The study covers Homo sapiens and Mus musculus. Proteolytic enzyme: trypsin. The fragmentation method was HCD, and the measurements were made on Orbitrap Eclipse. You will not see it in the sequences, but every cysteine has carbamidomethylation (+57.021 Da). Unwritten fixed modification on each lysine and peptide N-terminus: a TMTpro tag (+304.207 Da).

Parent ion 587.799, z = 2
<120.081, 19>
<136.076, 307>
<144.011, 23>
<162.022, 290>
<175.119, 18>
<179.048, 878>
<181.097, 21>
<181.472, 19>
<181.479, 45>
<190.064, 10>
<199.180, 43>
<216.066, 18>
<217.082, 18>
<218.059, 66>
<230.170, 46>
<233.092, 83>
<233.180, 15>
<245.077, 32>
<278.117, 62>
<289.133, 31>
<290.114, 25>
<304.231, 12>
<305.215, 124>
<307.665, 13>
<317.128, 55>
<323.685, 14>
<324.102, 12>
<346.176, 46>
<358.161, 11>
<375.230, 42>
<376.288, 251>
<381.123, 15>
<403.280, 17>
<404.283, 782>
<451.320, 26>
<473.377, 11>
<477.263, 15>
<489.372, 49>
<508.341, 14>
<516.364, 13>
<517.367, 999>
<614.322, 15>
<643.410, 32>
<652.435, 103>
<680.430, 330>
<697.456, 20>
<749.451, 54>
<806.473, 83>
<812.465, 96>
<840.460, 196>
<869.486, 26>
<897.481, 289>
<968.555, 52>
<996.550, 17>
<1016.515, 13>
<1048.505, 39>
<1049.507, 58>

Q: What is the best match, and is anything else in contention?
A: {"VLYCGVC": "98%"}

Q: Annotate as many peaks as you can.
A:
517.37  b2
179.05  y1
404.28  b1
680.43  b3
136.08  Imm-Y
897.48  b5
376.29  a1
840.46  b4
305.22  intact tag
652.44  a3
812.47  a4
218.06  int(CG)
278.12  y2
317.13  y3-H2O
968.56  a6
489.37  a2
869.49  a5
996.55  b6
381.12  int(YCG)
324.10  int(YC)
190.06  int(CG-CO)

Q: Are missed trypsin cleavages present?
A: No, none.

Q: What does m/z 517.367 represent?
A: The peak at m/z 517.367 belongs to b2, i.e. the first 2 residues (VL), charge 1+.

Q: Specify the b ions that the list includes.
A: b1, b2, b3, b4, b5 and b6.